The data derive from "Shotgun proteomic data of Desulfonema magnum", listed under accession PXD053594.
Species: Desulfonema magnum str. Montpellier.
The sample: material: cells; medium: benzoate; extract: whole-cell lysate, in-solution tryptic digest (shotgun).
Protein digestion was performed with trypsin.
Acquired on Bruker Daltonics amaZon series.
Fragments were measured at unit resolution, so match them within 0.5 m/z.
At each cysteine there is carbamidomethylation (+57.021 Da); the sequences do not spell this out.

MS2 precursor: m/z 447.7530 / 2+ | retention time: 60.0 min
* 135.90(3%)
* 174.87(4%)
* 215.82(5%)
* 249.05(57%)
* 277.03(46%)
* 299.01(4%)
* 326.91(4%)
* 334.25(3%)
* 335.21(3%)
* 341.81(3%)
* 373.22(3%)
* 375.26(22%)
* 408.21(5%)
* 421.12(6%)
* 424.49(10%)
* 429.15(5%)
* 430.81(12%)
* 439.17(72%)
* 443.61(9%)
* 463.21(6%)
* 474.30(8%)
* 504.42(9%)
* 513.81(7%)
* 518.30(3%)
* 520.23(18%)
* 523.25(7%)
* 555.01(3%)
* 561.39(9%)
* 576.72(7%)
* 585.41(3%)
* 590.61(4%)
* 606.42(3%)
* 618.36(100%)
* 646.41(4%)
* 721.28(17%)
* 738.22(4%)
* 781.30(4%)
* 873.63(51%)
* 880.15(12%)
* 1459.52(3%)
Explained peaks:
249.05	a2
277.03	b2
334.25	b3
375.26	y3
421.12	b4
439.17	prec-H2O++
474.30	y4
520.23	b5
561.39	y5
618.36	y6
781.30	y7
Plausible peptides:
- LYGSVSLR: 99%
Modifications: none
Calculated monoisotopic mass: 893.4971 Da
Explained intensity: 62%
Backbone bonds with an ion: 5 of 7
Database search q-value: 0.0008
Protein: Large ribosomal subunit protein bL9 (rplI, A0A975BK22)
Species: Desulfonema magnum
Precursor neutral mass: 893.491 Da
Order taken from the database: S6-R8